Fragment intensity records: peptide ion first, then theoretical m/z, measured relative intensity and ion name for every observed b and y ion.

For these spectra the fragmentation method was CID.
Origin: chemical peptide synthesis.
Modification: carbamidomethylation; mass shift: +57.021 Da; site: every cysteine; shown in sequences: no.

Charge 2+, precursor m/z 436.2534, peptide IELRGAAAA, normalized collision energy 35
161.092	160	y2
232.129	50	y3
243.134	340	b2
285.174	10	b5 2+
356.218	70	b3
360.188	30	y5
379.711	10	y8 2+
391.730	999	b8 2+
512.319	90	b4
516.289	70	y6
569.341	50	b5
629.373	709	y7
640.378	190	b6
711.415	470	b7
758.416	80	y8
782.452	270	b8

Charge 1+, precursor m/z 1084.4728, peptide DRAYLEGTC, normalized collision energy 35
579.244	10	y5
619.320	40	b5
748.362	280	b6
805.384	20	b7
906.432	90	b8
969.446	999	y8

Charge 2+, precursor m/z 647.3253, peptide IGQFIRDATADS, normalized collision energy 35
221.077	50	y2
292.114	20	y3
299.171	50	b3
358.216	10	b6 2+
393.162	60	y4
415.730	30	b7 2+
424.709	30	y8 2+
446.240	60	b4
451.248	30	b8 2+
464.199	30	y5
498.243	10	y9 2+
501.772	70	b9 2+
537.291	330	b10 2+
559.324	100	b5
562.273	70	y10 2+
579.226	30	y6
590.783	140	y11 2+
594.804	999	b11 2+
715.425	60	b6
735.327	130	y7
830.452	60	b7
848.411	90	y8
901.489	230	b8
995.479	80	y9
1002.537	180	b9
1073.574	200	b10
1180.559	10	y11

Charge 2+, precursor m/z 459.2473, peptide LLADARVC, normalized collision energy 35
179.048	30	y1
227.175	360	b2
278.117	30	y2
298.213	60	b3
346.163	40	y6 2+
370.227	10	b7 2+
402.705	30	y7 2+
413.239	70	b4
434.218	40	y3
484.277	20	b5
505.255	100	y4
620.282	140	y5
640.378	40	b6
691.319	999	y6
739.446	60	b7
804.403	40	y7

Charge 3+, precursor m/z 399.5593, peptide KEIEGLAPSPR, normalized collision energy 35
228.632	589	y4 2+
264.150	180	y5 2+
272.172	40	y2
335.692	100	b6 2+
359.204	40	y3
371.229	999	b3
419.737	10	b8 2+
456.257	879	y4
527.294	40	y5
557.293	30	b5
670.377	260	b6
741.414	230	b7

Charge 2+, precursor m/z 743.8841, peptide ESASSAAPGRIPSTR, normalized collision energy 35
276.167	20	y2
288.119	30	b3
363.199	20	y3
375.151	10	b4
442.259	110	y8 2+
457.720	20	b10 2+
460.251	290	y4
462.183	20	b5
477.778	70	y9 2+
513.296	60	y10 2+
514.262	10	b11 2+
533.220	30	b6
556.812	90	y11 2+
562.788	20	b12 2+
573.336	180	y5
600.328	100	y12 2+
604.257	30	b7
606.304	20	b13 2+
635.847	140	y13 2+
656.828	30	b14 2+
679.363	999	y14 2+
701.310	40	b8
729.437	90	y6
786.458	10	y7
883.511	110	y8
914.433	150	b10
954.548	30	y9
1025.585	10	y10
1027.517	150	b11
1112.617	10	y11
1199.649	10	y12
1211.601	40	b13
1312.649	140	b14
1357.718	20	y14

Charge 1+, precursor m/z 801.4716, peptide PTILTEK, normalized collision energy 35
276.155	97	y2
312.192	301	b3
377.203	698	y3
425.276	440	b4
490.287	795	y4
526.324	322	b5
603.371	451	y5
655.366	999	b6
704.419	107	y6

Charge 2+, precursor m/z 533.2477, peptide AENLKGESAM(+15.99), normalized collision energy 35
166.053	404	y1
201.087	361	b2
237.090	234	y2
315.130	276	b3
324.122	553	y3
428.214	829	b4
433.208	213	y8 2+
450.725	64	b9 2+
453.165	85	y4
497.729	149	y9 2+
510.186	999	y5
556.309	191	b5
613.330	64	b6
638.281	531	y6
742.373	957	b7
751.365	170	y7
829.405	255	b8
865.408	850	y8
900.442	978	b9

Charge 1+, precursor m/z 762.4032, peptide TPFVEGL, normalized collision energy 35
318.166	50	y3
346.176	370	b3
417.234	270	y4
445.245	629	b4
564.303	120	y5
574.287	999	b5
631.309	250	b6
661.356	90	y6

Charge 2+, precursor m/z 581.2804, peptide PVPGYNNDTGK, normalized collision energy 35
197.128	40	b2
305.182	20	y3
483.220	999	y9 2+
857.379	20	b8
965.432	370	y9

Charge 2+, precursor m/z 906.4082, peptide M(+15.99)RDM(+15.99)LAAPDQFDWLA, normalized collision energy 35
419.171	10	b3
517.226	10	b9 2+
566.206	20	b4
651.314	20	y5
654.789	20	b11 2+
679.290	60	b5
712.303	50	b12 2+
750.327	220	b6
779.372	40	y6
805.342	430	b13 2+
821.364	539	b7
832.891	50	y14 2+
861.884	999	b14 2+
894.399	40	y7
918.417	10	b8
991.452	470	y8
1033.444	50	b9
1062.489	200	y9
1133.526	40	y10
1161.503	40	b10
1246.610	10	y11
1308.571	50	b11
1423.598	50	b12

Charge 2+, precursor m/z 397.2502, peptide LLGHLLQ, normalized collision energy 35
147.076	360	y1
211.132	30	b4 2+
227.175	340	b2
255.655	40	y4 2+
260.160	100	y2
284.197	150	b3
324.216	60	b6 2+
340.708	170	y6 2+
373.245	110	y3
421.256	80	b4
510.303	70	y4
534.340	110	b5
567.325	999	y5
647.424	899	b6
680.409	140	y6

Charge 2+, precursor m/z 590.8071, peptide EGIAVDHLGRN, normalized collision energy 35
187.071	64	b2
289.162	64	y2
298.667	97	y5 2+
300.155	129	b3
346.183	322	y3
356.180	64	y6 2+
371.193	129	b4
405.714	97	y7 2+
441.233	644	y8 2+
459.267	354	y4
470.261	97	b5
497.775	226	y9 2+
524.780	967	b10 2+
526.286	387	y10 2+
596.326	322	y5
711.353	999	y6
722.347	161	b7
810.422	516	y7
835.431	193	b8
881.459	419	y8
892.452	32	b9
1048.553	32	b10